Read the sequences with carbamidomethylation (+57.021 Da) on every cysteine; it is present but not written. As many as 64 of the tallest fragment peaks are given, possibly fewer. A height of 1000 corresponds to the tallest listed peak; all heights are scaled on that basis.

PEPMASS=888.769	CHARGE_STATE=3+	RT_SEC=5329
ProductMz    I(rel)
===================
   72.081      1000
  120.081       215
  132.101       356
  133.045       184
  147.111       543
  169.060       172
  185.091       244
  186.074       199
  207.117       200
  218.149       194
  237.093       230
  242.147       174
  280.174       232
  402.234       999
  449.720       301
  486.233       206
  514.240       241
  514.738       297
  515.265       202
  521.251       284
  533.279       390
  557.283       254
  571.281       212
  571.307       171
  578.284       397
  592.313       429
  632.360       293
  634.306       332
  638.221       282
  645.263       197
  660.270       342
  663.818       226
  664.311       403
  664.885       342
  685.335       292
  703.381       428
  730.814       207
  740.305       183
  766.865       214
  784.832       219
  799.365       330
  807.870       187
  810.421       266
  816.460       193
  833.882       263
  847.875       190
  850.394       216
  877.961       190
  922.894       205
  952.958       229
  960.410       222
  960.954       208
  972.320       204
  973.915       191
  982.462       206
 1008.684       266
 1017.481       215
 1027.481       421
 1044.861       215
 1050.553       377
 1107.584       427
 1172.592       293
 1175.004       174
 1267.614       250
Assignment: VAHASDAFVELADACGYALAVMPSAK
P(correct): 0.99
Modifications: only the fixed ones; Molecular formula: C117H182N30O37S2; Monoisotopic mass: 2663.2724 Da; Explained intensity: 44%; Bond coverage: 13 of 25; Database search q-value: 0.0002; From protein: pyruvate decarboxylase (L484_012030, W9QRW2); Residues: 265-290; Order not shown by the fragments: V1-F8, L11-D13, Y17-A18, A20-V21, P23-S24
Assignments: V immonium 72.08, F immonium 120.08, y1 147.11, PS internal 185.09, y2 218.15, a3 280.17, y4 402.23, b9^2 449.72, b10^2 514.24, b10^2 iso1 514.74, y5-H2O 515.27, y5 533.28, y12^2 634.31, b13^2 663.82, y7 703.38, b8 799.37, b16^2 807.87, y8 816.46, b10 1027.48, y10 1050.55, y11 1107.58, y12 1267.61

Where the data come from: The sample derives from Morus alba. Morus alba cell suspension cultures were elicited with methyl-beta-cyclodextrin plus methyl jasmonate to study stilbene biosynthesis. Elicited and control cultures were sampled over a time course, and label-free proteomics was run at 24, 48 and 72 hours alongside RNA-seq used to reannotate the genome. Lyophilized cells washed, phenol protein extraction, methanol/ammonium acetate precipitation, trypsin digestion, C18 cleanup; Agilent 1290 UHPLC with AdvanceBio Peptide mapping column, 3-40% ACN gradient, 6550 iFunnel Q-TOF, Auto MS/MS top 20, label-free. The sample: material: suspension culture cells; extract: total protein, phenol extraction, tryptic digest; time: 72 h. The proteins had been digested by trypsin. Fragmentation by CID; spectra measured on 6550 iFunnel Q-TOF LC/MS.